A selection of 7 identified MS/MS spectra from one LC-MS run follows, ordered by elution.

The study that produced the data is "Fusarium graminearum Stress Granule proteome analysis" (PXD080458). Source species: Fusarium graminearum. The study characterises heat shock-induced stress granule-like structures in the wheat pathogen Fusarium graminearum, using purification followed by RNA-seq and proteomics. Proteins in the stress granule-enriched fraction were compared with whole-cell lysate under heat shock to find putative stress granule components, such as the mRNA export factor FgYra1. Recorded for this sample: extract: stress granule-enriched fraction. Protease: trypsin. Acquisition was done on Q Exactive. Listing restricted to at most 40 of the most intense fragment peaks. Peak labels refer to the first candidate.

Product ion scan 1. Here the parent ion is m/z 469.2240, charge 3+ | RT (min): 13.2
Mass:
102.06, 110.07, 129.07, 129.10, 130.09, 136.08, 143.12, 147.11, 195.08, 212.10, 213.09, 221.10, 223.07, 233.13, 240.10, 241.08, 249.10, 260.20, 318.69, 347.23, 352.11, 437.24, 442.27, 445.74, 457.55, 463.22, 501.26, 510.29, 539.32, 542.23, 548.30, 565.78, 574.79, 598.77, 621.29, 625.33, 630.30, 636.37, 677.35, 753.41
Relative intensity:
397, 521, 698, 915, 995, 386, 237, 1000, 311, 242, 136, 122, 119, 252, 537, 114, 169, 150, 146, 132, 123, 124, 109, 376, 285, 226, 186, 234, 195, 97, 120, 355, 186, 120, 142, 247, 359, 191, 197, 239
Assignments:
- y1, 147.11
- y2, 260.20
- y3, 347.23
- y4, 510.29
- y5, 625.33
- y6, 753.41
- y7²⁺, 445.74
- y9²⁺, 574.79
- y1-H2O, 129.10
- y1-NH3, 130.09
- y7-NH3²⁺, 437.24
- y8-H2O²⁺, 501.26
- y9-H2O²⁺, 565.78
- y10-NH3²⁺, 630.30
- b2-H2O, 240.10
- b2-NH3, 241.08
- a1, 102.06
- precursor-H2O³⁺, 463.22
- imm(H), 110.07
- imm(Y), 136.08
What it could be:
  EQEEHKDYSLK	99%
Mods: none; Intensity explained: 66%; Cleavages seen: 8 of 10; Source protein: NECAP PHear domain-containing protein (FUG_LOCUS18803, A0A2H3H3D1); Precursor neutral mass: 1404.650 Da

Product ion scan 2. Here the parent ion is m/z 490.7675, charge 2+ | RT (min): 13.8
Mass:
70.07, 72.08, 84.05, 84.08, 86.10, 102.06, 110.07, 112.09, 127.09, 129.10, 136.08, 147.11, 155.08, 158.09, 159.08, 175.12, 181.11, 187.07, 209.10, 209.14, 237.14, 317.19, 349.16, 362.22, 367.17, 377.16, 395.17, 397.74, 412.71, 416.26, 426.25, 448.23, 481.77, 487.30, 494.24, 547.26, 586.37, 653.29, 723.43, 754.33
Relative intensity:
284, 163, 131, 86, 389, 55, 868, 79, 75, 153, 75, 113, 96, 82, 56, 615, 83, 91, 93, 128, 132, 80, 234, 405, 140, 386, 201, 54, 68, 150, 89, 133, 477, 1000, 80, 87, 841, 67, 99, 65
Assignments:
- y1, 175.12
- y3, 317.19
- y4, 416.26
- y5, 487.30
- y6, 586.37
- y7, 723.43
- y7²⁺, 362.22
- y8²⁺, 397.74
- y9²⁺, 426.25
- b2, 187.07
- b4, 395.17
- b5, 494.24
- y1-NH3, 158.09
- b4-H2O, 377.16
- b6-H2O, 547.26
- a1, 102.06
- a2, 159.08
- a4, 367.17
- precursor-H2O²⁺, 481.77
- internal-AH-CO, 181.11
- internal-AH, 209.10
- internal-HV-CO, 209.14
- internal-HV, 237.14
- imm(V), 72.08
- imm(E-H2O), 84.05
- imm(H), 110.07
- imm(R-NH3), 112.09
What it could be:
  EGAHVAVAAR	99%
Mods: none; Intensity explained: 78%; Cleavages seen: 8 of 9; Source protein: Carrier domain-containing protein (FUG_LOCUS428818, A0A2H3G409); Precursor neutral mass: 979.520 Da

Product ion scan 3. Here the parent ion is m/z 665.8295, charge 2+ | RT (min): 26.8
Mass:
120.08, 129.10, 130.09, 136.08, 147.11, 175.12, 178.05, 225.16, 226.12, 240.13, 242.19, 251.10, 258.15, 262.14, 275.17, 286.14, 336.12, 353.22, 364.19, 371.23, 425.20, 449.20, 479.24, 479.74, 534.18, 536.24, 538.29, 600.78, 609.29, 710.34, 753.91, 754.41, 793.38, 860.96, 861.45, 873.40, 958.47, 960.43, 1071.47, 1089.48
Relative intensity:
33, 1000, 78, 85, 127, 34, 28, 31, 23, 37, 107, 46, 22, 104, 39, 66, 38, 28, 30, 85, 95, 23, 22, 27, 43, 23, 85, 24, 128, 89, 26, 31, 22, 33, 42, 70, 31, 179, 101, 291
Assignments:
- y1, 147.11
- y2, 262.14
- y3, 425.20
- y4, 538.29
- y6, 710.34
- y7, 873.40
- y8, 960.43
- y9, 1089.48
- y10²⁺, 609.29
- b2, 242.19
- b3, 371.23
- b7, 793.38
- y1-H2O, 129.10
- y1-NH3, 130.09
- y9-H2O, 1071.47
- y9-H2O²⁺, 536.24
- y10-NH3²⁺, 600.78
- b2-NH3, 225.16
- b3-H2O, 353.22
- internal-KE-H2O, 240.13
- internal-SY, 251.10
- internal-KE, 258.15
- internal-GDL, 286.14
- internal-YGD, 336.12
- internal-YGDL, 449.20
- imm(Y), 136.08
What it could be:
  LKESYGDLYDK	99%
Mods: none; Intensity explained: 87%; Cleavages seen: 9 of 10; Source protein: Fe2OG dioxygenase domain-containing protein (FUG_LOCUS244972, A0A2H3FV83); Precursor neutral mass: 1329.644 Da

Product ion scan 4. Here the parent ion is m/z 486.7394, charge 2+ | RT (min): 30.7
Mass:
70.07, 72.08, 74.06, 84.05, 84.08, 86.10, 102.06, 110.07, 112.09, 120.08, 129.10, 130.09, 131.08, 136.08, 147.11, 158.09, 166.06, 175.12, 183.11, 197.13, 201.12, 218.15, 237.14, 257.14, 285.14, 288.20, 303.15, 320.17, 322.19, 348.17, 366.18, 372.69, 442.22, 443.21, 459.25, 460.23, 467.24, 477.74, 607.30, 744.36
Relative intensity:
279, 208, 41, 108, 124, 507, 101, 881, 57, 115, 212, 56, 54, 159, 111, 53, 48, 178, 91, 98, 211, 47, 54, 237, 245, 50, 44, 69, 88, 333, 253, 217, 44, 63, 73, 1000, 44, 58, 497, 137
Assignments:
- y1, 175.12
- y4, 460.23
- y5, 607.30
- y6, 744.36
- y6²⁺, 372.69
- b3, 366.18
- y1-NH3, 158.09
- y4-H2O, 442.22
- y4-NH3, 443.21
- b3-H2O, 348.17
- a1, 102.06
- a2, 201.12
- precursor-H2O²⁺, 477.74
- internal-VH, 237.14
- internal-HF-CO, 257.14
- internal-HF, 285.14
- imm(P), 70.07
- imm(V), 72.08
- imm(E-H2O), 84.05
- imm(H), 110.07
- imm(R-NH3), 112.09
- imm(F), 120.08
What it could be:
  EVHFPMGR	99%
Mods: none; Intensity explained: 74%; Cleavages seen: 4 of 7; Precursor neutral mass: 971.464 Da

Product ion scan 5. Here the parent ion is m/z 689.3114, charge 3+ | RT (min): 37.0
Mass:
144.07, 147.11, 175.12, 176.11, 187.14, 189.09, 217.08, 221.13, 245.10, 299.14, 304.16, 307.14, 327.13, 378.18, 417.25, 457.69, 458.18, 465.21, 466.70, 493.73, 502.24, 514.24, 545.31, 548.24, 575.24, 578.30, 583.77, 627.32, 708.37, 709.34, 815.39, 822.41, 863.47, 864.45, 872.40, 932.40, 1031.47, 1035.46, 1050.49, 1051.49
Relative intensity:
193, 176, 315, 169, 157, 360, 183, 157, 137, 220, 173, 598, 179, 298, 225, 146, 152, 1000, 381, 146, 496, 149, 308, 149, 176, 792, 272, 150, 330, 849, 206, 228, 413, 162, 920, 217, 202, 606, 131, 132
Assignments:
- y1, 147.11
- y2, 307.14
- y3, 378.18
- y4, 465.21
- y5, 578.30
- y6, 709.34
- y7, 872.40
- y8, 1035.46
- b2, 217.08
- b8, 932.40
- b8²⁺, 466.70
- b9, 1031.47
- b8-H2O²⁺, 457.69
- a2, 189.09
- internal-YY-CO, 299.14
- internal-YY, 327.13
What it could be:
  DTDKDKNDVYYMISAC[+57.0215]K	99%
Mods: carbamidomethylation on C16; Intensity explained: 58%; Cleavages seen: 10 of 16; Source protein: Serine-threonine kinase receptor-associated protein (FUG_LOCUS220957, A0A2H3G5K8); Precursor neutral mass: 2064.912 Da

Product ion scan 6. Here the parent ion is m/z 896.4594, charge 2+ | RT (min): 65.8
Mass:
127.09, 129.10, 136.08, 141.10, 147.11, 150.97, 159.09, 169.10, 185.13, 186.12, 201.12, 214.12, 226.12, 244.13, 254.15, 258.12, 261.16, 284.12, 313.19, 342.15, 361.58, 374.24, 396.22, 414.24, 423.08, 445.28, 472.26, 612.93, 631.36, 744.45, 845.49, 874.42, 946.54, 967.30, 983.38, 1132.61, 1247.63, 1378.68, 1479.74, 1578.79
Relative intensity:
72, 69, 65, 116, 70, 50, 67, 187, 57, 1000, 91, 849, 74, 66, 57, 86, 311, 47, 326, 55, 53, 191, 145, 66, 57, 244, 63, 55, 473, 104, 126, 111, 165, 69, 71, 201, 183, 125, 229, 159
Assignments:
- y1, 147.11
- y2, 261.16
- y3, 374.24
- y4, 445.28
- y5, 631.36
- y6, 744.45
- y7, 845.49
- y8, 946.54
- y9, 1132.61
- y10, 1247.63
- y11, 1378.68
- y12, 1479.74
- y13, 1578.79
- b2, 214.12
- b3, 313.19
- b4, 414.24
- y1-H2O, 129.10
- y2-NH3, 244.13
- b4-H2O, 396.22
- a2, 186.12
- internal-AI, 185.13
- internal-VT, 201.12
- internal-WA, 258.12
- imm(W), 159.09
What it could be:
  NVVTMDWTTIWAINK	99%
Mods: none; Intensity explained: 82%; Cleavages seen: 13 of 14; Source protein: glutamate--tRNA ligase (FUG_LOCUS542030, A0A4U9F0U5); Precursor neutral mass: 1790.904 Da

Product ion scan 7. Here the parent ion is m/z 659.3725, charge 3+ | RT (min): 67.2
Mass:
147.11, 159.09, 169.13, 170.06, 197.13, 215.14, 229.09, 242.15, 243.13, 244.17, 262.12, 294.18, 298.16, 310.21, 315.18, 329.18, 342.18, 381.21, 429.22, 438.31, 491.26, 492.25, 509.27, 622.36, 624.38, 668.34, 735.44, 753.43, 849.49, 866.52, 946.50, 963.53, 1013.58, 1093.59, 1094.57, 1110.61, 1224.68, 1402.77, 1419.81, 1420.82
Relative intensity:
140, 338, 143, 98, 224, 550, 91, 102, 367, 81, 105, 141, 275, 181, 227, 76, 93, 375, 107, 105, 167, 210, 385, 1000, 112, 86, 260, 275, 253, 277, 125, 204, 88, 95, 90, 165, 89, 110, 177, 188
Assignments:
- y1, 147.11
- y2, 294.18
- y3, 381.21
- y4, 509.27
- y5, 622.36
- y6, 735.44
- y7, 849.49
- y8, 963.53
- y9, 1110.61
- y12, 1419.81
- b2, 243.13
- b3, 429.22
- b6, 753.43
- b7, 866.52
- b8, 1013.58
- y4-H2O, 491.26
- y4-NH3, 492.25
- y8-NH3, 946.50
- y12-NH3, 1402.77
- a2, 215.14
- internal-PV-CO, 169.13
- internal-PV, 197.13
- internal-NN, 229.09
- internal-IQ, 242.15
- internal-FN, 262.12
- internal-PVI, 310.21
- internal-WK, 315.18
- internal-IQS, 329.18
- internal-NNI, 342.18
- internal-KPVI, 438.31
- imm(W), 159.09
- y12 isotope, 1420.82
What it could be:
  LEWKPVIFNNIIQSFK	99%
Mods: none; Intensity explained: 89%; Cleavages seen: 13 of 15; Source protein: Guanine nucleotide-binding protein alpha-2 subunit (FUG_LOCUS179026, A0A2H3GLZ1); Precursor neutral mass: 1975.096 Da